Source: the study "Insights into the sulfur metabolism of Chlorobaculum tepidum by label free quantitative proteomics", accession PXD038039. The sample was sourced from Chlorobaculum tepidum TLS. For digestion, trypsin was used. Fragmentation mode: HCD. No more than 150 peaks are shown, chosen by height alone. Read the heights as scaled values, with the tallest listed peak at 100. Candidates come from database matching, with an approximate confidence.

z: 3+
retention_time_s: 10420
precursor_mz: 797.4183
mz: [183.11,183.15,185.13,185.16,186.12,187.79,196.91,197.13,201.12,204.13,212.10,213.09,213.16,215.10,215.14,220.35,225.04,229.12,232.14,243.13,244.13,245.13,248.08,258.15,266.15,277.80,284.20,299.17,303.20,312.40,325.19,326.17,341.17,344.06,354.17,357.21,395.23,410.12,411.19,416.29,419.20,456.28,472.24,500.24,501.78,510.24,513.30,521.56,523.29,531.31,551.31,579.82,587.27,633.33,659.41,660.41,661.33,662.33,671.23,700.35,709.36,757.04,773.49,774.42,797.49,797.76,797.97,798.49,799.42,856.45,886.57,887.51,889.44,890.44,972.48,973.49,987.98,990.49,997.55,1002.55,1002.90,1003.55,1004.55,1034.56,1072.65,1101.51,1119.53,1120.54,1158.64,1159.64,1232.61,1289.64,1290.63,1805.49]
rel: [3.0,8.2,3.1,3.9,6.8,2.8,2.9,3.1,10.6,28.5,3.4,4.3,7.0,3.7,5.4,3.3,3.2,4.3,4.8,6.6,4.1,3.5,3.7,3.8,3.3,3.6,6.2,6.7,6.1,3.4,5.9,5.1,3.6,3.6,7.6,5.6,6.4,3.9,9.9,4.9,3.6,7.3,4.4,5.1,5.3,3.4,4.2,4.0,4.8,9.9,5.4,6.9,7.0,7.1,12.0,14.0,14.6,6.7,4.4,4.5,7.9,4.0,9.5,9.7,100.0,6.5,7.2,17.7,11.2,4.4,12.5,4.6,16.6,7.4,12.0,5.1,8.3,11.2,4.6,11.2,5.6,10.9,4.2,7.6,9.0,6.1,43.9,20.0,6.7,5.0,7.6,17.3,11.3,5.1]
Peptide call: (-17.03)-QELGIHLDTELGVDDLKDLVGK (99%)
Molecular formula: C105H172N26O37 | Intensity explained: 55% | Bonds covered: 16 of 21 | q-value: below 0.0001 | Taxon: Chlorobaculum tepidum
Identified fragments: 185.16: int(LV-CO); 186.12: y2-H2O; 201.12: int(LD-CO); 204.13: y2; 213.09: a2; 213.16: int(LV); 215.10: int(VD); 215.14: int(EL-CO); 229.12: int(LD); 243.13: int(EL); 244.13: int(KD); 284.20: int(LGI); 303.20: y3; 326.17: a3; 354.17: b3; 357.21: int(DLK); 411.19: b4; 416.29: y4; 456.28: int(KDLV); 472.24: int(DDLK); 501.78: y9^2; 513.30: y5-H2O; 531.31: y5; 551.31: y10^2; 579.82: y11^2; 633.33: a6; 659.41: y6; 661.33: b6; 662.33: b6 iso1; 774.42: b7; 887.51: y8; 889.44: b8; 890.44: b8 iso1; 972.48: b9-H2O; 973.49: b9-H2O iso1; 987.98: b18^2; 990.49: b9; 1002.55: y9; 1003.55: y9 iso1; 1004.55: y9 iso2; 1101.51: b10-H2O; 1119.53: b10; 1120.54: b10 iso1; 1158.64: y11; 1159.64: y11 iso1; 1232.61: b11; 1289.64: b12; 1290.63: b12 iso1